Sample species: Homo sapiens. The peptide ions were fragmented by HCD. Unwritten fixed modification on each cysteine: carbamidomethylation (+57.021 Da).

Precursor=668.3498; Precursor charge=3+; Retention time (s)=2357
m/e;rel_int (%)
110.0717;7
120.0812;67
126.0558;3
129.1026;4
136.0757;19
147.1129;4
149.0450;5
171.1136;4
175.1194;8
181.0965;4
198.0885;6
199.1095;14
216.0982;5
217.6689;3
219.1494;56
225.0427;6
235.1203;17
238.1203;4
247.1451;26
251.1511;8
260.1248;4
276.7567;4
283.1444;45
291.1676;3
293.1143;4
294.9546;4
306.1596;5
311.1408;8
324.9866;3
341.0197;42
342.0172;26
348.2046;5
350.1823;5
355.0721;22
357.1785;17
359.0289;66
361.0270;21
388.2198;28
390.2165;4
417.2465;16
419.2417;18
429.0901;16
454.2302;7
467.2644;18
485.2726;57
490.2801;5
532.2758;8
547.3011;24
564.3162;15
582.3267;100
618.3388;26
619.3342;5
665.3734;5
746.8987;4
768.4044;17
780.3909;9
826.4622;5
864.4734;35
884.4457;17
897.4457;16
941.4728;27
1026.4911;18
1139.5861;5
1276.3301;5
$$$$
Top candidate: FVAPHLAQPTGSQSPPPGSK [near certain]
Molecular formula: C90H139N25O27; Intensity explained: 55%; Bonds covered: 10 of 19; Source protein: FAST kinase domain-containing protein 4 (TBRG4, Q969Z0); Residues: 540-559; Stretches of unproven order: F1-V2, A3-L6, A7-Q8, P9-T10, S12-S14, G18-S19
Peaks accounted for: 110.0717: H immonium | 120.0812: F immonium | 129.1026: y1-18 | 147.1129: y1 | 171.1136: internal-VA | 181.0965: internal-PT-18 | 198.0885: internal-SQ-18 | 199.1095: internal-PT | 216.0982: internal-SQ | 219.1494: a2 | 235.1203: internal-PH | 247.1451: b2 | 251.1511: internal-HL | 291.1676: y3 | 348.2046: internal-PHL | 388.2198: y4 | 419.2417: internal-APHL | 467.2644: y5-18 | 485.2726: y5 | 547.3011: internal-PHLAQ | 564.3162: y6-18 | 582.3267: y6 | 665.3734: b6 | 780.3909: y8-17 | 864.4734: b8 | 884.4457: y9 | 941.4728: y10 | 1139.5861: y12